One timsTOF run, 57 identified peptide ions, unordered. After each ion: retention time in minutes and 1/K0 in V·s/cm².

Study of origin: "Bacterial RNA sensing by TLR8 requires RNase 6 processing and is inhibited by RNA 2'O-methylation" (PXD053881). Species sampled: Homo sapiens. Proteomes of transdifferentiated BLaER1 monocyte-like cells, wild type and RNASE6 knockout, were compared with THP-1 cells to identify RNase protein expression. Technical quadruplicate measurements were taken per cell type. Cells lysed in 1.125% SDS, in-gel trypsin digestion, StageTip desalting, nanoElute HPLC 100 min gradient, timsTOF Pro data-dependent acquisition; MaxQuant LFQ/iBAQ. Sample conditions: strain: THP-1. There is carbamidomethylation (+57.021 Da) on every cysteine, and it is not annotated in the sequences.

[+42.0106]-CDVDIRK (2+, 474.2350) RT 14.0 min; 1/K0 = 0.807
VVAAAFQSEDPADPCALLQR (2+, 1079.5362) RT 72.7 min; 1/K0 = 1.208
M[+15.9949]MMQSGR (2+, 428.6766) RT 5.8 min; 1/K0 = 0.774
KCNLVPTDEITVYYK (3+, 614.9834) RT 59.2 min; 1/K0 = 0.861
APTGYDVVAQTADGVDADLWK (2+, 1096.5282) RT 82.0 min; 1/K0 = 1.220
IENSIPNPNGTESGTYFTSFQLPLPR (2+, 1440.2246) RT 86.5 min; 1/K0 = 1.376
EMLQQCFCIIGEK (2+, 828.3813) RT 69.1 min; 1/K0 = 1.075
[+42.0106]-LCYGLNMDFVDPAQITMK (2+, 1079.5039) RT 91.5 min; 1/K0 = 1.197
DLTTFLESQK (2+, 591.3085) RT 70.0 min; 1/K0 = 0.901
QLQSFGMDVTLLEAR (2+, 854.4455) RT 81.1 min; 1/K0 = 1.083
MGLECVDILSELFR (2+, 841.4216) RT 94.2 min; 1/K0 = 1.089
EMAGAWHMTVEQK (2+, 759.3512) RT 36.9 min; 1/K0 = 1.023
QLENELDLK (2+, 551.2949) RT 39.4 min; 1/K0 = 0.892
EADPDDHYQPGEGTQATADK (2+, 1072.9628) RT 14.9 min; 1/K0 = 1.147
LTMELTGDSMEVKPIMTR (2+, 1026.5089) RT 68.6 min; 1/K0 = 1.282
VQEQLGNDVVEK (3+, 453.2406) RT 51.2 min; 1/K0 = 0.736
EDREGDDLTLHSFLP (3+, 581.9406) RT 73.8 min; 1/K0 = 0.801
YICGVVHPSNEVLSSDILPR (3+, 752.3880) RT 68.6 min; 1/K0 = 0.906
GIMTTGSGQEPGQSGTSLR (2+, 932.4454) RT 32.1 min; 1/K0 = 1.079
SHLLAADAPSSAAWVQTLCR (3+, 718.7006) RT 69.6 min; 1/K0 = 0.896
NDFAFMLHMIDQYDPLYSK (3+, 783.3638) RT 92.7 min; 1/K0 = 0.923
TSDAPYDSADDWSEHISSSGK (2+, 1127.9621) RT 47.4 min; 1/K0 = 1.213
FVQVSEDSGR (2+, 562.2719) RT 16.9 min; 1/K0 = 0.868
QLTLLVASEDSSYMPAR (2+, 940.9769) RT 73.1 min; 1/K0 = 1.135
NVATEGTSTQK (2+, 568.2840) RT 4.3 min; 1/K0 = 0.863
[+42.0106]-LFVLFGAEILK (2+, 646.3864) RT 95.5 min; 1/K0 = 0.993
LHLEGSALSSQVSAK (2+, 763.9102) RT 34.5 min; 1/K0 = 1.047
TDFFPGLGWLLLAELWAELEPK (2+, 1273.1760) RT 95.6 min; 1/K0 = 1.346
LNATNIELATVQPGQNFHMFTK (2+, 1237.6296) RT 74.6 min; 1/K0 = 1.347
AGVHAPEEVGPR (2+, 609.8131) RT 14.1 min; 1/K0 = 0.913
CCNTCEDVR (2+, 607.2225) RT 6.7 min; 1/K0 = 0.919
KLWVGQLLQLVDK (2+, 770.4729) RT 85.8 min; 1/K0 = 1.046
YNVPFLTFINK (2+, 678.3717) RT 85.5 min; 1/K0 = 0.943
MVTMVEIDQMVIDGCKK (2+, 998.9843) RT 76.4 min; 1/K0 = 1.230
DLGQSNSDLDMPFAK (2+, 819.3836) RT 66.9 min; 1/K0 = 1.065
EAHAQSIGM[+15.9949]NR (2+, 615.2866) RT 3.0 min; 1/K0 = 0.888
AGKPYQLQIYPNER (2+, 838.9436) RT 39.4 min; 1/K0 = 1.063
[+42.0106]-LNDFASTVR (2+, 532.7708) RT 44.0 min; 1/K0 = 0.865
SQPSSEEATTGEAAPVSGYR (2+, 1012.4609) RT 28.0 min; 1/K0 = 1.111
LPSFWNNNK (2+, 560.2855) RT 52.3 min; 1/K0 = 0.877
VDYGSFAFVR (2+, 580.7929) RT 66.1 min; 1/K0 = 0.923
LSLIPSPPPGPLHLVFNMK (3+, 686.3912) RT 87.4 min; 1/K0 = 0.860
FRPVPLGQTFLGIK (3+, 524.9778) RT 72.1 min; 1/K0 = 0.832
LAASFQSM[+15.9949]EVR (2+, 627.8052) RT 28.5 min; 1/K0 = 0.919
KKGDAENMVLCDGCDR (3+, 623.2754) RT 17.9 min; 1/K0 = 0.823
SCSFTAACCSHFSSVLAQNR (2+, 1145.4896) RT 52.9 min; 1/K0 = 1.232
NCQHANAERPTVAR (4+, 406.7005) RT 6.2 min; 1/K0 = 0.782
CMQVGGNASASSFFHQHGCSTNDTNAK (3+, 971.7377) RT 37.3 min; 1/K0 = 1.096
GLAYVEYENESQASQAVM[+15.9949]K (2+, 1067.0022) RT 49.5 min; 1/K0 = 1.190
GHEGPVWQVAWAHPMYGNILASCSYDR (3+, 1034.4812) RT 79.6 min; 1/K0 = 1.033
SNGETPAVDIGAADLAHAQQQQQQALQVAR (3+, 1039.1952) RT 67.8 min; 1/K0 = 1.037
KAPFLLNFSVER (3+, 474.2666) RT 69.1 min; 1/K0 = 0.798
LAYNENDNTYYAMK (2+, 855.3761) RT 42.1 min; 1/K0 = 1.056
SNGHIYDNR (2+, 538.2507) RT 6.2 min; 1/K0 = 0.857
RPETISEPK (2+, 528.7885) RT 7.3 min; 1/K0 = 0.880
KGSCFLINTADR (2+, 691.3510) RT 29.5 min; 1/K0 = 0.969
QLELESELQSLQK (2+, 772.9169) RT 71.9 min; 1/K0 = 1.024